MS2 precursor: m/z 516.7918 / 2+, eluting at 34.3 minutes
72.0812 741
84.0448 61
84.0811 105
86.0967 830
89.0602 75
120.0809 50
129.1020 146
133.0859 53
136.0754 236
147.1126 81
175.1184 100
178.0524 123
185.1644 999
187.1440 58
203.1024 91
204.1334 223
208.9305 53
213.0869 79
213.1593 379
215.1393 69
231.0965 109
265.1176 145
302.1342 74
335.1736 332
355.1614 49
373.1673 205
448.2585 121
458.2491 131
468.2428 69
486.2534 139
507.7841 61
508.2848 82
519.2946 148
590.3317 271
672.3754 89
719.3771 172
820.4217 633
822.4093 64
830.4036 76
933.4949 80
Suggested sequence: VLTEAAIMGK
Posterior probability: 0.99
Alternatives: n/a
PTMs: none
Formula: C45H81N11O14S
Intensity explained: 78%
Backbone bonds with an ion: 8 of 9
Neutral mass: 1031.569 Da
Matched peaks: 147.1126 (y1) | 204.1334 (y2) | 335.1736 (y3) | 448.2585 (y4) | 519.2946 (y5) | 590.3317 (y6) | 719.3771 (y7) | 820.4217 (y8) | 213.1593 (b2) | 129.1020 (y1-H2O) | 458.2491 (y9-H2O++) | 185.1644 (a2) | 507.7841 (prec-H2O++) | 187.1440 (LT-CO internal) | 203.1024 (TE-CO internal) | 213.0869 (TE-H2O internal) | 215.1393 (LT internal) | 231.0965 (TE internal) | 302.1342 (TEA internal) | 72.0812 (imm. V) | 84.0448 (imm. E-H2O) | 84.0811 (imm. K-NH3) | 86.0967 (imm. L/I)

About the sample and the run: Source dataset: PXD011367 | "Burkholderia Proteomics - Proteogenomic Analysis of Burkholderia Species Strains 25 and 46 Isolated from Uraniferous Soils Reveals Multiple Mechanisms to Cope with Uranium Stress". Species sampled: Burkholderia sp. H5.7(2011). Two Burkholderia strains isolated from uranium-contaminated soil were grown in microcosms with or without uranyl nitrate to study how they cope with uranium stress. Cell proteomes from treated and untreated cultures at day 1, the time of maximum uranium depletion, were compared by label-free shotgun proteomics alongside genome sequencing. Conditions of this sample: strain: SRS-46; genome: SAMN08567954; material: cells; treatment: uranyl nitrate; dose: 1000 µM uranium; time: 1 day; medium: 4 M medium with 0.04% yeast extract. The peptides come from proteins digested with trypsin. Instrument used: Q Exactive.